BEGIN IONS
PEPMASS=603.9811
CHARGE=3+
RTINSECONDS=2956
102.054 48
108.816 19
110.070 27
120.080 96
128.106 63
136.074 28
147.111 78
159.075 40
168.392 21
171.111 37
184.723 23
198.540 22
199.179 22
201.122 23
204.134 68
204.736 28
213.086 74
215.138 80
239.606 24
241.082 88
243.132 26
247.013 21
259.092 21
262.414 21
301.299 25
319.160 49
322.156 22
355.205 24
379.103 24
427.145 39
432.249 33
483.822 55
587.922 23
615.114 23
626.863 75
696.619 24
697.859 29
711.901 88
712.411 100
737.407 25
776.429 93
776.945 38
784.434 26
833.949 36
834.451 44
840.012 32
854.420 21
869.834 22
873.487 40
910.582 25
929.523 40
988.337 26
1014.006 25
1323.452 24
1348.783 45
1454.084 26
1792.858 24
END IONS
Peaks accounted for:
* 102.05 = imm(E)
* 120.08 = imm(F)
* 136.07 = imm(Y)
* 147.11 = y1
* 204.13 = y2
* 241.08 = b2-H2O
* 259.09 = b2
* 319.16 = y3
* 427.15 = b4-H2O
* 432.25 = y4
* 626.86 = y11(2+)
* 711.90 = y13(2+)
* 776.43 = y14(2+)
* 833.95 = y15(2+)
* 834.45 = y15(2+) M+1
* 1348.78 = y12-NH3
Possible identities:
  [+42.0106]-TDEGIAYRGLFIIDGK, probability 0.99
Formula: C82H128N20O26 | Precursor error: -5.2 ppm | Cleavages seen: 8 of 15 | Protein match: Peroxiredoxin-2 (PRDX2, P32119) | Precursor neutral mass: 1808.921 Da | Order not fixed by the main ion series: G4-I5, A6-I12

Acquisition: Source species: Homo sapiens. Proteins were subjected to digestion with trypsin. For these spectra the fragmentation method was HCD.